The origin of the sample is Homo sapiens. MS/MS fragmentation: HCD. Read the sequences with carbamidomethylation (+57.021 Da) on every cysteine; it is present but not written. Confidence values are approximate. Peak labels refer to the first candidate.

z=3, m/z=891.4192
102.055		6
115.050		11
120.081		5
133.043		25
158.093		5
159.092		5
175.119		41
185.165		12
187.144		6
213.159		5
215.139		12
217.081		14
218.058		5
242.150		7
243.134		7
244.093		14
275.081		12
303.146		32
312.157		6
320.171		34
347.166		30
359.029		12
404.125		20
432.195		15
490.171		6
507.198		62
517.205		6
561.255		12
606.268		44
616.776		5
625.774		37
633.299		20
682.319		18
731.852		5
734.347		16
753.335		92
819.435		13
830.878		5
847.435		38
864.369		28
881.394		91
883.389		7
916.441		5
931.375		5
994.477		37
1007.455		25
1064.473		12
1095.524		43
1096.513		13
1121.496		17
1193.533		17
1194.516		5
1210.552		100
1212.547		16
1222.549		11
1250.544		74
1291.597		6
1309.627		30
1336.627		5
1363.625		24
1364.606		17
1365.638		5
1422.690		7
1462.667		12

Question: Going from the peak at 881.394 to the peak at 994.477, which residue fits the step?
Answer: For a gap of 113.083, the match is leucine or isoleucine (L/I), with residue mass 113.084.

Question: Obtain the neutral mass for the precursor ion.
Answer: Computed: 2671.236 Da. Method: (m/z − 1.00728) × 3.

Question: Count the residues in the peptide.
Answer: Length: 23 residues.

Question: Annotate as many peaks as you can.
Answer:
  175.119 y1
  347.166 y3
  507.198 y4
  606.268 y5
  753.335 y6
  881.394 y7
  994.477 y8
  1095.524 y9
  1210.552 y10
  1309.627 y11
  1422.690 y12
  320.171 b2
  633.299 b5
  734.347 b6
  847.435 b7
  1007.455 b8
  1064.473 b9
  1121.496 b10
  561.255 b10^2
  1250.544 b11
  625.774 b11^2
  1363.625 b12
  682.319 b12^2
  731.852 b13^2
  158.093 y1-NH3
  490.171 y4-NH3
  864.369 y7-NH3
  432.195 y7-H2O^2
  1193.533 y10-NH3
  1291.597 y11-H2O
  303.146 b2-NH3
  616.776 b11-H2O^2
  830.878 b15-H2O^2
  819.435 a7
  1222.549 a11
  1336.627 p^2
  115.050 internal GG
  185.165 internal LV-CO
  187.144 internal TL-CO
  213.159 internal LV
  215.139 internal TL
  217.081 internal SE
  218.058 internal CG
  242.150 internal LQ
  243.134 internal EL
  244.093 internal GGE
  275.081 internal CGG
  404.125 internal CGGE
  102.055 imm(E)
  120.081 imm(F)
  133.043 imm(C(cam))

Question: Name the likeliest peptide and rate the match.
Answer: YRPSETLCGGELVDTLQFVCGDR (99%)

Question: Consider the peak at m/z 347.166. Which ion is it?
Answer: For m/z 347.166, the assignment is y3: the last 3 residues (GDR), charge 1+.